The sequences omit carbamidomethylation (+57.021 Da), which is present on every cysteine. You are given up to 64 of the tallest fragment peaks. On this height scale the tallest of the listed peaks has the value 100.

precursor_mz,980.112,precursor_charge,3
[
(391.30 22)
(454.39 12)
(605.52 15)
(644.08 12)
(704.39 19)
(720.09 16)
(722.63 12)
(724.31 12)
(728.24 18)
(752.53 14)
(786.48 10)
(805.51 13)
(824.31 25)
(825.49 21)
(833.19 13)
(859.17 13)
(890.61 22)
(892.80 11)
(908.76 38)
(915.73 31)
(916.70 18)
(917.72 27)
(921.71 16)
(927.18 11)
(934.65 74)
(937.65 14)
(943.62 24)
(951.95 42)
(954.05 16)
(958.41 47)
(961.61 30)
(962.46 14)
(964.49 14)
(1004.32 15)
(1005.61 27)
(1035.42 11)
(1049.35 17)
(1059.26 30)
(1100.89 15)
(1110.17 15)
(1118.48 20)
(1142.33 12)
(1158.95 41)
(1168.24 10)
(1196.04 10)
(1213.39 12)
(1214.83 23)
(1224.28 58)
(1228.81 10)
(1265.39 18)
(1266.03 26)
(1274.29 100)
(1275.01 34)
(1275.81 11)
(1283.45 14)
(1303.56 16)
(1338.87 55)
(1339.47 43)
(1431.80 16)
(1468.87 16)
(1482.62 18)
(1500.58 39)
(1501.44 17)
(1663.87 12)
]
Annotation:
391.30	y(3)
605.52	y(5)
704.39	y(6)
805.51	y(7)
934.65	y(8)
1005.61	y(9)
720.09	y(13)²⁺
943.62	y(17)²⁺
824.31	b(8)
1213.39	b(11)
1500.58	b(14)
1224.28	b(23)²⁺
1274.29	b(24)²⁺
1035.42	b(10)-H2O
1283.45	b(12)-NH3
1482.62	b(14)-H2O
908.76	b(17)-H2O²⁺
958.41	b(18)-H2O²⁺
1501.44	b(14) iso1
Call: SACFGDGEQTCSTVYNGVAETVLTFPK
Est. probability: 90%
PTMs: only the fixed ones | Matched intensity: 40% | Observed mass: 2937.314 Da | Order not fixed by the main ion series: S1-E8, Q9-T10, S12-V14, Y15-V18, F25-K27

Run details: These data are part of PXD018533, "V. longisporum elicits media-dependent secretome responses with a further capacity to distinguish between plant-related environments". Species: Verticillium longisporum. Sample conditions: strain: Vl43; material: culture supernatant (exoproteome); medium: simulated xylem medium; time: 4 days in test medium after 4 days pre-culture. The protein sample was treated with trypsin for digestion. How were the spectra acquired? On LTQ Orbitrap Velos, using CID. Fragment masses are of low resolution, good to about 0.5 m/z.